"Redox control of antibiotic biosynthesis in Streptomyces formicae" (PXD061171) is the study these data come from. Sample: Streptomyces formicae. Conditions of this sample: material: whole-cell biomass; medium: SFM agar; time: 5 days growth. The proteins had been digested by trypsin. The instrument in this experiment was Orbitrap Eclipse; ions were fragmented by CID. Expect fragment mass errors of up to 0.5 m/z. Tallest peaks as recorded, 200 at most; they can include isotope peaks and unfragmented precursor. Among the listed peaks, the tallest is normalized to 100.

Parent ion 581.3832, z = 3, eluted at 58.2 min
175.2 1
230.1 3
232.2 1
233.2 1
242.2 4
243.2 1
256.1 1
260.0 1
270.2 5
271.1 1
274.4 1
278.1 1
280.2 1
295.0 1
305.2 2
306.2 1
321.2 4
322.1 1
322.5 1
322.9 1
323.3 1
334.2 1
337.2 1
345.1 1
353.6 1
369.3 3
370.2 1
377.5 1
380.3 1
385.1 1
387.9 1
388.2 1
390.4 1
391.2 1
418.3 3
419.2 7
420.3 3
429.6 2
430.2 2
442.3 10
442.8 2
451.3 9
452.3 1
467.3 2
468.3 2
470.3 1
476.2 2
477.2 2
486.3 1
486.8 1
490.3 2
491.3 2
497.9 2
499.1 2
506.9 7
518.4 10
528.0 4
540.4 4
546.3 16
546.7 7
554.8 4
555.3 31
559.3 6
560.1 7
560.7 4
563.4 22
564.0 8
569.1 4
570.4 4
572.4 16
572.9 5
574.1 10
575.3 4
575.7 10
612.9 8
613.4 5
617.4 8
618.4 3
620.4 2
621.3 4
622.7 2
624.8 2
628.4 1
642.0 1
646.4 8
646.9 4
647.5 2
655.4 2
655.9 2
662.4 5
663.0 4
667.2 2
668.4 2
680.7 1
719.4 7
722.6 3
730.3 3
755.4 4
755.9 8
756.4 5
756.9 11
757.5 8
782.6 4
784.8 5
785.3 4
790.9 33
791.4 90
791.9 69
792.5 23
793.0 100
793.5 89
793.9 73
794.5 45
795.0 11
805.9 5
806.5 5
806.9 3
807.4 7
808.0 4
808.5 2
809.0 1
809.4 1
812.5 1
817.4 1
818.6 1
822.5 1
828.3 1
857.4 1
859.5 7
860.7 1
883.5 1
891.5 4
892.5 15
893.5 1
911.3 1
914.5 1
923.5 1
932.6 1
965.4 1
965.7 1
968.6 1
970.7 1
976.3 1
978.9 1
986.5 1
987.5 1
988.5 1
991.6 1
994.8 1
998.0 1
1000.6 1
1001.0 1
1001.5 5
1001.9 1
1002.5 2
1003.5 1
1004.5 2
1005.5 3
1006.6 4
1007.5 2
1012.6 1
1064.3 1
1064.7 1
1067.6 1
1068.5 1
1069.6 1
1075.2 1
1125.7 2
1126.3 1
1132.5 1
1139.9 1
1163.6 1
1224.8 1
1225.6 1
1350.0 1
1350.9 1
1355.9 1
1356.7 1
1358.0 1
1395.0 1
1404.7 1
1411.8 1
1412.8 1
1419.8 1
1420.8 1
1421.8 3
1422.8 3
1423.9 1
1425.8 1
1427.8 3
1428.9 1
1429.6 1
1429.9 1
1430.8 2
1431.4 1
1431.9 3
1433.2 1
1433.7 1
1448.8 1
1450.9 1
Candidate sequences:
- (tmtpro)-NVVLEK(tmtpro)K(tmtpro)	90%
PTMs: a TMTpro tag on the N-terminus, a TMTpro tag on K6 and a TMTpro tag on K7 | Chemical formula: C61[13C]21H143N13[15N]6O20 | Calculated mass: 1741.1283 Da | Precursor mass error: -0.3 ppm | Intensity explained: 10% | Bond coverage: 5 of 6 | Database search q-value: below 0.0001 | Observed mass: 1741.128 Da
Fragment assignments: b1 = 419.2, b1 13C = 420.3, y6 3+ or y2 2+ = 442.3, y1 = 451.3, y1 13C = 452.3, b2 = 518.4, y4 2+ = 563.4, p-H2O 3+ = 575.7, y5 2+ = 612.9, b3 = 617.4, b3 13C = 618.4, y6 2+ = 662.4, b5 = 859.5, b5 13C = 860.7